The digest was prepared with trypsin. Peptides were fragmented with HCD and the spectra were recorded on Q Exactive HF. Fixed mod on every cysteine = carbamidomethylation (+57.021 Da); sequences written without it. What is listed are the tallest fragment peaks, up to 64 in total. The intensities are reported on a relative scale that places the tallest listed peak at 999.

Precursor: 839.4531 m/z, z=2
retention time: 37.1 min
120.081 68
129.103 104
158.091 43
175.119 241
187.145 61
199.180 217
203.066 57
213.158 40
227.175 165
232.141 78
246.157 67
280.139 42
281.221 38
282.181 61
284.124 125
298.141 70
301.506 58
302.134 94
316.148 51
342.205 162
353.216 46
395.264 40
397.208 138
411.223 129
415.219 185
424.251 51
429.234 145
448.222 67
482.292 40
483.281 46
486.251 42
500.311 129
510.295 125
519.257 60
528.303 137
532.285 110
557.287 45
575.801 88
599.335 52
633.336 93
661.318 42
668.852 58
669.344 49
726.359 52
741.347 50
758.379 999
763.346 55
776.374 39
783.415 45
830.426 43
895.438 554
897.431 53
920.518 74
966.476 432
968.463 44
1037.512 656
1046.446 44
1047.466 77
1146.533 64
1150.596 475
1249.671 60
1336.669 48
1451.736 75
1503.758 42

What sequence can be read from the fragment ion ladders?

Neutral precursor mass: 1676.892 Da, from m/z 839.4531 at charge 2+.

y series | from C-terminus | start H2O + H+ (19.018):
y1 175.119: +156.101 = R
y2 246.157: +71.038 = A
y? 532.285: +286.128 = a stretch of undetermined residues
y? 758.379: +226.094 = perhaps E + P (order unknown)
y? 895.438: +137.059 = H
y? 966.476: +71.038 = A
y? 1037.512: +71.036 = A
y? 1150.596: +113.084 = L/I
y? 1249.671: +99.075 = V
y? 1451.736: +202.065 = perhaps A + M, or D + S (order unknown)
Whole peptide (MH+) minus the last y ion: 226.16 = possibly L/I + L/I

Beginning at a proton (1.007), read the b ions from the N-terminus:
b2 227.175: +226.168 = possibly L/I + L/I
b3 342.205: +115.030 = D
b4 429.234: +87.029 = S
b5 528.303: +99.069 = V
b? 920.518: +392.215 = a stretch of undetermined residues

From these steps alone: (226.168 Da)DSVLAAH(226.094 Da)(286.128 Da)AR. Each L may be isoleucine.

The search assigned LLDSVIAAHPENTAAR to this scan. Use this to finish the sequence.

- LL: calculated 226.168, observed 226.168
- PE: calculated 226.095, observed 226.094
- NTA: calculated 286.128, observed 286.128
Its calculated mass is 1676.885 Da, and the precursor gives 1676.892.

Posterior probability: 99%
Peak labels: 175.12 is y1; 246.16 is y2; 532.29 is y5; 758.38 is y7; 895.44 is y8; 448.22 is y8(2+); 966.48 is y9; 1037.51 is y10; 519.26 is y10(2+); 1150.60 is y11; 575.80 is y11(2+); 1249.67 is y12; 668.85 is y13(2+); 1451.74 is y14; 726.36 is y14(2+); 227.18 is b2; 342.21 is b3; 429.23 is b4; 528.30 is b5; 920.52 is b9; 158.09 is y1-NH3; 741.35 is y7-NH3; 411.22 is b4-H2O; 510.30 is b5-H2O; 199.18 is a2; 500.31 is a5; 203.07 is internal-DS; 213.16 is internal-VI; 280.14 is internal-AAH; 284.12 is internal-DSV-H2O; 298.14 is internal-LDS-H2O; 302.13 is internal-DSV; 316.15 is internal-LDS; 415.22 is internal-LDSV